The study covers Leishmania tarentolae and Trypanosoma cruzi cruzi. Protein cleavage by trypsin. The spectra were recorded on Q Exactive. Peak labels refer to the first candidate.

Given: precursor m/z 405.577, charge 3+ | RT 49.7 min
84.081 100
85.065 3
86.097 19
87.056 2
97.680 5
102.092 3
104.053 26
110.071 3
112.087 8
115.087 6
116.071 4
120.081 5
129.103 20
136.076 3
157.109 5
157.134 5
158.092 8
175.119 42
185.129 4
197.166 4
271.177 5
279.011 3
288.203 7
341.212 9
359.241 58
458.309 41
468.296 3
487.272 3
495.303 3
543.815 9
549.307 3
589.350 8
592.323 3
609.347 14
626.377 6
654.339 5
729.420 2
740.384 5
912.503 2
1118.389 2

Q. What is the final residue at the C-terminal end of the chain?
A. Residue: arginine (R).

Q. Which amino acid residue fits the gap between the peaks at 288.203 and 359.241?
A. Delta = 71.038; match: alanine (A) (residue mass 71.037).

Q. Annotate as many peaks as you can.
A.
175.12: y1
288.20: y2
359.24: y3
458.31: y4
589.35: y5
487.27: y8^2+
543.82: y9^2+
626.38: b5
157.11: y1-H2O
158.09: y1-NH3
271.18: y2-NH3
495.30: b4-NH3
609.35: b5-NH3
740.38: b6-NH3
157.13: AL-CO internal
185.13: AL internal
84.08: imm. K-NH3
86.10: imm. L/I
87.06: imm. N
104.05: imm. M
112.09: imm. R-NH3

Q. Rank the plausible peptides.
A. KIRNNMVALR
Probability correct: 99%

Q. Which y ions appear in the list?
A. y1, y2, y3, y4, y5, y8 and y9.

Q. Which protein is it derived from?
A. Uncharacterized protein (LtaPh_3427800, A0A640KTJ7, Leishmania tarentolae), residues 33 to 42.